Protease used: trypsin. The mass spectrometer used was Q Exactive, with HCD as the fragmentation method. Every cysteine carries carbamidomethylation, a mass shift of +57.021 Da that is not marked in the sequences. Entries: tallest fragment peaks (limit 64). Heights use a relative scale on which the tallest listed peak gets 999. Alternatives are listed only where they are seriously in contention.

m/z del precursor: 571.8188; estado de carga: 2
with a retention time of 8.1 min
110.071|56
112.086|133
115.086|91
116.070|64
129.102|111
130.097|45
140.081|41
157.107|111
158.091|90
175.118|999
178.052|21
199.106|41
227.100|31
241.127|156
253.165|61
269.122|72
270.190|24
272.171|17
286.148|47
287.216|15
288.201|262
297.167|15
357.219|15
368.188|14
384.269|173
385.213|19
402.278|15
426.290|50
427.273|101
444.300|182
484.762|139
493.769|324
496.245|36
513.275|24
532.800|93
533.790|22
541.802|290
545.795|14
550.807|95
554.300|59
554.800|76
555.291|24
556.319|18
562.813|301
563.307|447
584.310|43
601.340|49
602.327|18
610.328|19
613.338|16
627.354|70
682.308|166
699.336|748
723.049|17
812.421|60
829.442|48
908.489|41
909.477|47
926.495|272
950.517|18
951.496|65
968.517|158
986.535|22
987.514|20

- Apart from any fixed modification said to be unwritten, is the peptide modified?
  None to report.

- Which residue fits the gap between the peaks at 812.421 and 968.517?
  For a gap of 156.096, the match is arginine (R), with residue mass 156.101.

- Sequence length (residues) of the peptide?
  A total of 9 residues.

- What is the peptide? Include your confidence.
  REVQADIRR - 99%

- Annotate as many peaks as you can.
  112.09 = immonium R-NH3; 157.11 = y1-H2O; 158.09 = y1-NH3; 175.12 = y1; 269.12 = b2-NH3; 270.19 = IR internal; 286.15 = b2; 357.22 = a3; 368.19 = b3-NH3; 385.21 = b3; 426.29 = y3-H2O; 427.27 = y3-NH3; 444.30 = y3; 484.76 = b8++; 493.77 = y8++; 496.25 = b4-NH3; 513.28 = b4; 556.32 = a5; 562.81 = p-H2O++; 563.31 = p-NH3++; 584.31 = b5; 613.34 = y5-NH3; 682.31 = b6-NH3; 699.34 = b6; 812.42 = b7; 950.52 = b8-H2O; 951.50 = b8-NH3; 968.52 = b8; 986.54 = y8

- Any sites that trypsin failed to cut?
  Number missed: 2, directly after R1 and R8.

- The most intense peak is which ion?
  That's y1 at m/z 175.118, in other words the last residue (R), charge 1+.

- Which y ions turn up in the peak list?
  y1, y3 and y8.

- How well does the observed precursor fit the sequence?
  Theory gives m/z 571.8231; the error is then -7.5 ppm.